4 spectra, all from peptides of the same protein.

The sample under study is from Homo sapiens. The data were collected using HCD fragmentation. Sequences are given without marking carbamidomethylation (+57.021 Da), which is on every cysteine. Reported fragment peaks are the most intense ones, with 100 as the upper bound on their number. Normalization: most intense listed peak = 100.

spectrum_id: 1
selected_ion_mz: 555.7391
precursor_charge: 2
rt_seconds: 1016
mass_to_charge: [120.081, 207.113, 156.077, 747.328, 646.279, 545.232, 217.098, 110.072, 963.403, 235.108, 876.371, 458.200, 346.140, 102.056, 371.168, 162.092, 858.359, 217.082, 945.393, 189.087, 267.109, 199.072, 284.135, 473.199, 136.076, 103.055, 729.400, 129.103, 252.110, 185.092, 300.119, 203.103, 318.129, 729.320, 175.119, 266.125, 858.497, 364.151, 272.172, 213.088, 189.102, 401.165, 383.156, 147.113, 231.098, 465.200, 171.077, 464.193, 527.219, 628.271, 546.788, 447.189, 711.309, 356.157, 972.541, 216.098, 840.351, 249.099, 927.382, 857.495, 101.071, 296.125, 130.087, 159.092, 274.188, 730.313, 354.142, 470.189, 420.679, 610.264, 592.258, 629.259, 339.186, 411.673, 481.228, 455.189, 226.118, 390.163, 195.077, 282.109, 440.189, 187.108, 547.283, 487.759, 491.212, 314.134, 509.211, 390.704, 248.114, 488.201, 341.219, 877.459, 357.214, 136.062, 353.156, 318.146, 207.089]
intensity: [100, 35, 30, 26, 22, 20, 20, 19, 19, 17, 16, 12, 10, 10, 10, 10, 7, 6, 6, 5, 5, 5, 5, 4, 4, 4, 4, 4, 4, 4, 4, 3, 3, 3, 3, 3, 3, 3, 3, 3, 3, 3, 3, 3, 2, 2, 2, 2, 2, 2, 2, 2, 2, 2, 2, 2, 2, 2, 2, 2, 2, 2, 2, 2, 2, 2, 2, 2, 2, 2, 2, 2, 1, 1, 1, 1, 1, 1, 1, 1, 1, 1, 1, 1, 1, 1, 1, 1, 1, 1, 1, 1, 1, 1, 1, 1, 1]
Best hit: FSQ(deam)TTSSSQH, probability 0.99
Peaks accounted for: 156.08 is y1+, 284.14 is y2+, 371.17 is y3+, 458.20 is y4+, 545.23 is y5+, 646.28 is y6+, 747.33 is y7+, 876.37 is y8+, 963.40 is y9+, 235.11 is b2+, 364.15 is b3+, 465.20 is b4+, 266.13 is y2-H2O+, 267.11 is y2-NH3+, 353.16 is y3-H2O+, 354.14 is y3-NH3+, 440.19 is y4-H2O+, 527.22 is y5-H2O+, 628.27 is y6-H2O+, 629.26 is y6-NH3+, 729.32 is y7-H2O+, 858.36 is y8-H2O+, 945.39 is y9-H2O+, 473.20 is y9-H2O++, 217.10 is b2-H2O+, 346.14 is b3-H2O+, 447.19 is b4-H2O+, 207.11 is a2+, 171.08 is internal-TS-H2O, 185.09 is internal-TT-H2O, 189.09 is internal-TS, 199.07 is internal-SQ(deam)-H2O, 203.10 is internal-TT, 213.09 is internal-Q(deam)T-H2O, 216.10 is internal-SQ, 217.08 is internal-SQ(deam), 231.10 is internal-Q(deam)T, 300.12 is internal-SQ(deam)T-H2O, 318.13 is internal-SQ(deam)T, 390.16 is internal-SSSQ, 101.07 is Q immonium, 110.07 is H immonium, 120.08 is F immonium

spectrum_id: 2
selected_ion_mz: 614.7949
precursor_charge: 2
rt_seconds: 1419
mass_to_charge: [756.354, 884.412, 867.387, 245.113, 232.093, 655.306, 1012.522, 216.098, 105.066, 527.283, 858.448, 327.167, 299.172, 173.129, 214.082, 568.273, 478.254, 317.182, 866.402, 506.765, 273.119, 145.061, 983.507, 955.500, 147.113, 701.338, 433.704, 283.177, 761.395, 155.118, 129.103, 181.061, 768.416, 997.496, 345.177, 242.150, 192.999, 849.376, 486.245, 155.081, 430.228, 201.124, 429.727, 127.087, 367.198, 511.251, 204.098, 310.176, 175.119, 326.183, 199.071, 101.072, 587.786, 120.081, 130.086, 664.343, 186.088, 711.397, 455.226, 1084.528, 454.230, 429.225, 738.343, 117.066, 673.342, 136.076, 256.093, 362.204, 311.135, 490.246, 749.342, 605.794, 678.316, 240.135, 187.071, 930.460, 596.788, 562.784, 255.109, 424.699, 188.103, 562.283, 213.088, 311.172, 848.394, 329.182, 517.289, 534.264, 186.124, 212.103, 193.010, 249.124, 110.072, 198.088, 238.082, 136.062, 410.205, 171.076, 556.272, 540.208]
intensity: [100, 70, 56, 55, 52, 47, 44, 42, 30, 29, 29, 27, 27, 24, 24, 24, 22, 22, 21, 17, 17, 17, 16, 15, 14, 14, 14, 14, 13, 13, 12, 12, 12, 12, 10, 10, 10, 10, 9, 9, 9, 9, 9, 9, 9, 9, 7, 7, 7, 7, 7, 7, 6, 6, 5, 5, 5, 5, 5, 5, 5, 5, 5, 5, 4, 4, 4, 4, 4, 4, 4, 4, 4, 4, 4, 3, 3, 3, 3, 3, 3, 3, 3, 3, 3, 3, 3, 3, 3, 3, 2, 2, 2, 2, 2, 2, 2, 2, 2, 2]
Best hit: SGSIQTSGGSGYK, probability 0.99
Peaks accounted for: 147.11 is y1+, 310.18 is y2+, 367.20 is y3+, 454.23 is y4+, 511.25 is y5+, 568.27 is y6+, 655.31 is y7+, 756.35 is y8+, 884.41 is y9+, 997.50 is y10+, 1084.53 is y11+, 145.06 is b2+, 232.09 is b3+, 345.18 is b4+, 129.10 is y1-H2O+, 130.09 is y1-NH3+, 738.34 is y8-H2O+, 866.40 is y9-H2O+, 867.39 is y9-NH3+, 433.70 is y9-H2O++, 490.25 is y10-H2O++, 214.08 is b3-H2O+, 327.17 is b4-H2O+, 455.23 is b5-H2O+, 556.27 is b6-H2O+, 117.07 is a2+, 204.10 is a3+, 317.18 is a4+, 605.79 is precursor-H2O++, 173.13 is internal-SI-CO, 201.12 is internal-SI, 242.15 is internal-IQ, 311.17 is internal-SIQ-H2O, 329.18 is internal-SIQ, 430.23 is internal-SIQT, 101.07 is Q immonium, 136.08 is Y immonium

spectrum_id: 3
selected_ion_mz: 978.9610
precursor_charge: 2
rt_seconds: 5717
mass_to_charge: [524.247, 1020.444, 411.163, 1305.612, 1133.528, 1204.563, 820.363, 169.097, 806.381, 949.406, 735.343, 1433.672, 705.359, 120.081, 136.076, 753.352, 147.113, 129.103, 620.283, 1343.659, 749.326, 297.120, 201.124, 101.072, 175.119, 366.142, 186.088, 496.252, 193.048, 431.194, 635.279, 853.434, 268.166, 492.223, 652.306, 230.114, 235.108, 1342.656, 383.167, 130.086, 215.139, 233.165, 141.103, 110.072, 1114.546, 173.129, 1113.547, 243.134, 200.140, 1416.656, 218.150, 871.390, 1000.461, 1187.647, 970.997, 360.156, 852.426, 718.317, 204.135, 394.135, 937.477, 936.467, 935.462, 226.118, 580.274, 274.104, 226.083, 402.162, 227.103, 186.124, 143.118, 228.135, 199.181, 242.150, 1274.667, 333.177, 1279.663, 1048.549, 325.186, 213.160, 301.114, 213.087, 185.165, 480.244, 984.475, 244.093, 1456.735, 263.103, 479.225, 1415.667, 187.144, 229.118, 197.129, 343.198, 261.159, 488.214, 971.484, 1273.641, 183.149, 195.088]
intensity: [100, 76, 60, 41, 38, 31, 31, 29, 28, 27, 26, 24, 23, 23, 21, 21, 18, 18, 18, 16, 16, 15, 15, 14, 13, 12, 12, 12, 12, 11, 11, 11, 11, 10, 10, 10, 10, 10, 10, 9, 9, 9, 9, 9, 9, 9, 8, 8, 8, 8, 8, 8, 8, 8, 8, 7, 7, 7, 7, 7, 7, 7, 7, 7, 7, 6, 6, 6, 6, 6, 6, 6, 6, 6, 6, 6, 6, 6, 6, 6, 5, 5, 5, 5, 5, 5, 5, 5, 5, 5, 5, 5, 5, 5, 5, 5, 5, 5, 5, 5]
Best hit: (pyro)-QNANLQTAIAEAEQRGEM, probability 0.99
Peaks accounted for: 492.22 is y4+, 620.28 is y5+, 749.33 is y6+, 820.36 is y7+, 949.41 is y8+, 1020.44 is y9+, 1133.53 is y10+, 1204.56 is y11+, 1305.61 is y12+, 1433.67 is y13+, 226.08 is b2+, 297.12 is b3+, 411.16 is b4+, 524.25 is b5+, 652.31 is b6+, 753.35 is b7+, 937.48 is b9+, 1415.67 is y13-H2O+, 1416.66 is y13-NH3+, 394.14 is b4-NH3+, 635.28 is b6-NH3+, 735.34 is b7-H2O+, 806.38 is b8-H2O+, 383.17 is a4+, 496.25 is a5+, 186.09 is internal-NA, 200.14 is internal-NL-CO, 228.14 is internal-NL, 230.11 is internal-QT, 242.15 is internal-LQ, 325.19 is internal-LQT-H2O, 343.20 is internal-LQT, 101.07 is Q immonium

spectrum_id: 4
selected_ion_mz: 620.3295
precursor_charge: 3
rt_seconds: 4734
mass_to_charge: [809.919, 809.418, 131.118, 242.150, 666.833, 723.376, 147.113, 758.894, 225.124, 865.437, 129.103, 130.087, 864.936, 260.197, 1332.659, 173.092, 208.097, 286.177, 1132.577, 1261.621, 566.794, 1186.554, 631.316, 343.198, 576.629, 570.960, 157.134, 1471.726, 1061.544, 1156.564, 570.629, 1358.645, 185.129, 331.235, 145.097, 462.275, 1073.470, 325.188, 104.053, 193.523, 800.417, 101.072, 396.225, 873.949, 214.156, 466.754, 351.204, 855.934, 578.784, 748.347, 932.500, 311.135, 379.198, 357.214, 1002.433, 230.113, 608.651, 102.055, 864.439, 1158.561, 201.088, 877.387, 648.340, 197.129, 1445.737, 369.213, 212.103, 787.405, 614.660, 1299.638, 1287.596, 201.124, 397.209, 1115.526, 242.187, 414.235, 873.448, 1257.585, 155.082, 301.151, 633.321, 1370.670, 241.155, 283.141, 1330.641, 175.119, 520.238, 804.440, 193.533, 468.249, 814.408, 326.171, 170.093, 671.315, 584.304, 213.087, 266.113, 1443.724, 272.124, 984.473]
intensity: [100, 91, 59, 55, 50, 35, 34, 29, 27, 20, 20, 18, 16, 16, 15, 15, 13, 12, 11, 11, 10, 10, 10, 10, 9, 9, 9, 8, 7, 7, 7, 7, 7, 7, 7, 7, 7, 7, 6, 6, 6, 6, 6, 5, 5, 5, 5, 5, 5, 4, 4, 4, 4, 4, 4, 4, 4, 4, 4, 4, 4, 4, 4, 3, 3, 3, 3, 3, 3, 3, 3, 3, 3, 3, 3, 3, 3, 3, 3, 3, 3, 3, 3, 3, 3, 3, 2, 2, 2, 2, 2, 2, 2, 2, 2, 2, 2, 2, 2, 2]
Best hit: LQTAIAEAEQRGEMALK, probability 0.99
Peaks accounted for: 147.11 is y1+, 260.20 is y2+, 331.24 is y3+, 462.28 is y4+, 648.34 is y6+, 804.44 is y7+, 932.50 is y8+, 466.75 is y8++, 1061.54 is y9+, 1132.58 is y10+, 566.79 is y10++, 1261.62 is y11+, 631.32 is y11++, 1332.66 is y12+, 666.83 is y12++, 1445.74 is y13+, 723.38 is y13++, 758.89 is y14++, 809.42 is y15++, 873.45 is y16++, 242.15 is b2+, 343.20 is b3+, 414.24 is b4+, 129.10 is y1-H2O+, 130.09 is y1-NH3+, 242.19 is y2-H2O+, 800.42 is y15-H2O++, 864.44 is y16-H2O++, 864.94 is y16-NH3++, 225.12 is b2-NH3+, 325.19 is b3-H2O+, 326.17 is b3-NH3+, 396.23 is b4-H2O+, 397.21 is b4-NH3+, 214.16 is a2+, 145.10 is internal-TA-CO, 155.08 is internal-TA-H2O, 157.13 is internal-AI-CO, 173.09 is internal-TA, 185.13 is internal-AI, 201.09 is internal-AE, 212.10 is internal-QT-H2O, 230.11 is internal-QT, 272.12 is internal-AEA, 283.14 is internal-QTA-H2O, 286.18 is internal-TAI, 301.15 is internal-QTA, 357.21 is internal-TAIA, 101.07 is Q immonium, 102.06 is E immonium, 104.05 is M immonium, 809.92 is y15++ M+1, 865.44 is y16-NH3++ M+1, 873.95 is y16++ M+1

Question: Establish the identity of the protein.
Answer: Keratin, type II cytoskeletal 2 oral (KRT76, Q01546).

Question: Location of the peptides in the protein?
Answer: QNANLQTAIAEAEQRGEM (421-438), LQTAIAEAEQRGEMALK (425-441), SGSIQTSGGSGYK (602-614), FSQTTSSSQH (625-634).

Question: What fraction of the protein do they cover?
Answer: Out of 638 residues, 44; that is 7%.